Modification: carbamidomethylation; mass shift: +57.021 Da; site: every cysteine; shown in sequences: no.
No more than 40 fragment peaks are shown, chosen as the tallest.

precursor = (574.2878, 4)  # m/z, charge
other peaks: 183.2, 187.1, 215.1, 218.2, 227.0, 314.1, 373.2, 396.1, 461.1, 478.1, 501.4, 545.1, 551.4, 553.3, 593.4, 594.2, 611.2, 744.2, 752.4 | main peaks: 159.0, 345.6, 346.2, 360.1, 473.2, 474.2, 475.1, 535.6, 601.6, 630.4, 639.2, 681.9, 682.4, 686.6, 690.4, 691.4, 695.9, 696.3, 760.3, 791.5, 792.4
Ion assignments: y2 218.2 | y5 593.4 | y6 690.4 | y6^2 345.6 | y7 791.5 | b4 474.2 | b13^2 695.9 | b14^2 752.4 | b10^2 or b5-18 553.3 | b12^2 or y12^2 639.2 | b4 M+1 475.1 | y6 M+1 691.4 | y7 M+1 792.4
Best match: SRDDPN[+0.9840]GKFSDGLITPDFLAK - 85%
Mods: deamidation on N6; Calculated monoisotopic mass: 2293.1226 Da; Error: -0.2 ppm; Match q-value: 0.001; Stretches of unproven order: S1-D4, P5-L13, D17-L19, A20-K21

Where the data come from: The sample is from Arabidopsis thaliana. Proteolytic enzyme: trypsin. Source instrument: Orbitrap Fusion. Expect fragment mass errors of up to 0.5 m/z.